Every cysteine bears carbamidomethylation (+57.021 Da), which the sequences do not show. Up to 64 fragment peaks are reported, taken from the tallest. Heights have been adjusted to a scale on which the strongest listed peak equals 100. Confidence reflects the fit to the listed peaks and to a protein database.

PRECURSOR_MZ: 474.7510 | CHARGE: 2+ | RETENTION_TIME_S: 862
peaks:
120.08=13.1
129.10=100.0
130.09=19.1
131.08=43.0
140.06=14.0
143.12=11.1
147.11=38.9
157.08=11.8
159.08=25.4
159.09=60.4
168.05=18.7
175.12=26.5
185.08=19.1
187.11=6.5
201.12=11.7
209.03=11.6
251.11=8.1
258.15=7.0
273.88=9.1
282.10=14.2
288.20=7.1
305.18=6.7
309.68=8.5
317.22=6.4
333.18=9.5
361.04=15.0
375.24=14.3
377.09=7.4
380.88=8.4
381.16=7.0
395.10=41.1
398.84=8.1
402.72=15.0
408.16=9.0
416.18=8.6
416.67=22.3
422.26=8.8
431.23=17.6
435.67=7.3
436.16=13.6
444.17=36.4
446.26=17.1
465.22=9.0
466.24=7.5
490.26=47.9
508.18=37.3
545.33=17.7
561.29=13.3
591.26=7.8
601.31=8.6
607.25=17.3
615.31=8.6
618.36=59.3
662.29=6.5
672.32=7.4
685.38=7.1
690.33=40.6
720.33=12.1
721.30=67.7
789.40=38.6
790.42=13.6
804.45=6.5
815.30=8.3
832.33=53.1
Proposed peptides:
  SGWKDTVR (firm)
PTMs: none | Error: +5.2 ppm | Bond coverage: 6 of 7 | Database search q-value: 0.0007 | Precursor neutral mass: 947.487 Da | Order not shown by the fragments: T6-V7
Peak labels: imm W 159.09; y1 175.12; y5++ 309.68; y3 375.24; y6++ 402.72; y7++ 431.23; p-NH3++ 466.24; y4 490.26; y5 618.36

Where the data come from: Digestion was done with trypsin. Tandem mass spectra were obtained on LTQ Orbitrap Elite by means of HCD fragmentation.